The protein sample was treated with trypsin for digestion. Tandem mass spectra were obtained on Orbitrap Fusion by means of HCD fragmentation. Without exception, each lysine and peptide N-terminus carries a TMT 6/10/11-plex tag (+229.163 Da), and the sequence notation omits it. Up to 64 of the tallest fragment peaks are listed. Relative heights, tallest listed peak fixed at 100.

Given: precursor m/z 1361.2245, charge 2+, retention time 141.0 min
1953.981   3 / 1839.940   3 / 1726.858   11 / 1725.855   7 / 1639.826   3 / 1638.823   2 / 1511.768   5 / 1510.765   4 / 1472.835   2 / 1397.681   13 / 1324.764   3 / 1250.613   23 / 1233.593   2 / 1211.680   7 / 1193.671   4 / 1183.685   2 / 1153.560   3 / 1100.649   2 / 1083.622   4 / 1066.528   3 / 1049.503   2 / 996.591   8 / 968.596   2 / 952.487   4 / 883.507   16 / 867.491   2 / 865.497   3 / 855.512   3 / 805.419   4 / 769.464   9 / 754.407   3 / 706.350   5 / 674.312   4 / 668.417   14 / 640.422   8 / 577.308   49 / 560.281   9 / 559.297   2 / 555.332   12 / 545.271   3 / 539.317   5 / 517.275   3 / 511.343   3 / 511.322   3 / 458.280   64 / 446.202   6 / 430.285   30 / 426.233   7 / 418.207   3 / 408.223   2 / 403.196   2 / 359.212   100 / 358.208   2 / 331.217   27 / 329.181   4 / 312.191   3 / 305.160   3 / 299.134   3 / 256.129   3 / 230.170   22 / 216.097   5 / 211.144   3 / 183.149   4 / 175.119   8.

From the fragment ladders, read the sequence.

Charge 2+ and m/z 1361.2245 put the neutral mass of the precursor at 2720.434 Da.

Series: y; read from: C-terminus; start: water plus a proton (19.018):
y1 175.119: +156.101 = R
y? 577.308: +402.189 = a stretch of undetermined residues
y? 706.350: +129.042 = E
y? 805.419: +99.069 = V
y? 952.487: +147.068 = F
y? 1066.528: +114.041 = N
y? 1153.560: +87.032 = S
y? 1250.613: +97.053 = P
y? 1397.681: +147.068 = F
y? 1510.765: +113.084 = L/I
y? 1638.823: +128.058 = Q
y? 1725.855: +87.032 = S
Subtract the last y ion from the whole peptide (MH+): 995.59 = a stretch of undetermined residues

b ladder as read from the N-terminus, with a proton (1.007) as the base:
b1 359.212: +358.205 = E with the terminal +229.16
b2 458.280: +99.068 = V
b3 555.332: +97.052 = P
b4 668.417: +113.085 = L/I
b5 769.464: +101.047 = T
b6 883.507: +114.043 = N
b7 996.591: +113.084 = L/I
b8 1083.622: +87.031 = S
b9 1211.680: +128.058 = Q
b10 1324.764: +113.084 = L/I

What the steps support is EVPLTNLSQLFPSNFVE<gap 402.189>R; they leave the rest open. I and L are not distinguished.

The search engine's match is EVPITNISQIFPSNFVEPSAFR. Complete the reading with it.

402.189 Da is PSAF, whose residues add up to 402.190.
The peptide's calculated mass is 2720.438 Da.

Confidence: 0.99
Assignments:
ion	m/z
y1	175.119
internal PI-CO	183.149
internal PI	211.144
internal TN	216.097
whole tag	230.170
internal PSA	256.129
internal PSN	299.134
y2-NH3	305.160
internal PIT	312.191
internal ITN	329.181
a1	331.217
b1	359.212
internal PSAF	403.196
internal PITN	426.233
a2	430.285
internal FPSN	446.202
b2	458.280
internal PITNI	539.317
internal PSNFV	545.271
b3	555.332
y5-H2O	559.297
y5-NH3	560.281
y5	577.308
a4	640.422
b4	668.417
internal PSNFVE	674.312
y6	706.350
b5	769.464
y7	805.419
a6	855.512
b6-H2O	865.497
b6	883.507
y8	952.487
a7	968.596
b7	996.591
y9-NH3	1049.503
y9	1066.528
b8	1083.622
y10	1153.560
a9	1183.685
b9-H2O	1193.671
b9	1211.680
y11-NH3	1233.593
y11	1250.613
b10	1324.764
y12	1397.681
y13	1510.765
y13 13C	1511.768
y14	1638.823
y14 13C	1639.826
y15	1725.855
y15 13C	1726.858